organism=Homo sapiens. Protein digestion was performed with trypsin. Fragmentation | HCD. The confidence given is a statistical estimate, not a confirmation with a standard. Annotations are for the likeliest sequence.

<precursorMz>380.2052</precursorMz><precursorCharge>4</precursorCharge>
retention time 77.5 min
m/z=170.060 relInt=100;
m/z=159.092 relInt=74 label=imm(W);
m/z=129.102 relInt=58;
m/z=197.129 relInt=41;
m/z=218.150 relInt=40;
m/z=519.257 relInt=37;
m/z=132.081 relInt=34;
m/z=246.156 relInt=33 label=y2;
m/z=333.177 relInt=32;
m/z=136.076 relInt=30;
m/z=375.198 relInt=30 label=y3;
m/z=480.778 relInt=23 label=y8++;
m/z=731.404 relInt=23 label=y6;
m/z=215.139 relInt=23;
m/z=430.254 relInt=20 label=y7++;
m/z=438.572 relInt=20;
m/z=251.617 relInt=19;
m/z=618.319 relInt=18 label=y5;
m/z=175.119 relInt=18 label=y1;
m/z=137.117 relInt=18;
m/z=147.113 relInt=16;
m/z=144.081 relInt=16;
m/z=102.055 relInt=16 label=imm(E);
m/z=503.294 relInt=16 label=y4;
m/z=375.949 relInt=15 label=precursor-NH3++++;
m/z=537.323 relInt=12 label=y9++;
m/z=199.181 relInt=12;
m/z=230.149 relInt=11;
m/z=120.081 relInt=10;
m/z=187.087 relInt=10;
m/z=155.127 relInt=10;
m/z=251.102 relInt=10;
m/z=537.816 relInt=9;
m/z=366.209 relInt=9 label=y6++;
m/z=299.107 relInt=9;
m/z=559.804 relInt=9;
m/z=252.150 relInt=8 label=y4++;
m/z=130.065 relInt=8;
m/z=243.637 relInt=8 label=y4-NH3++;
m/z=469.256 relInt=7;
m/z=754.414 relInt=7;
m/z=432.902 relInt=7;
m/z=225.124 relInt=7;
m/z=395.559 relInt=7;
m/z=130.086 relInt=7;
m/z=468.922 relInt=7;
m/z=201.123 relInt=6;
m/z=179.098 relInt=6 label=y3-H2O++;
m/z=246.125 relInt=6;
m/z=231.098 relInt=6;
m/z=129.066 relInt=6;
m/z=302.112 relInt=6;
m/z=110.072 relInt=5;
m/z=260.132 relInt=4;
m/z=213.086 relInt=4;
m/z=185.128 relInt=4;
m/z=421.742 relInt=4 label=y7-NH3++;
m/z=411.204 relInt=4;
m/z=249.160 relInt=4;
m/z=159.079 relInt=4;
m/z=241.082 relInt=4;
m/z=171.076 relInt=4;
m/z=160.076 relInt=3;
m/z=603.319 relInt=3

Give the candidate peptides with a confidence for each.
WEELTKLDKEAR, probability 99%

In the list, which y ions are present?
y1, y2, y3, y4, y5, y6, y7, y8 and y9.

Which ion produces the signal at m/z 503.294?
Ion y4 is the peak at m/z 503.294: the last 4 residues (KEAR), charge 1+.

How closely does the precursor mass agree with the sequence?
Calculation gives m/z 380.2044, hence an error of +2.1 ppm.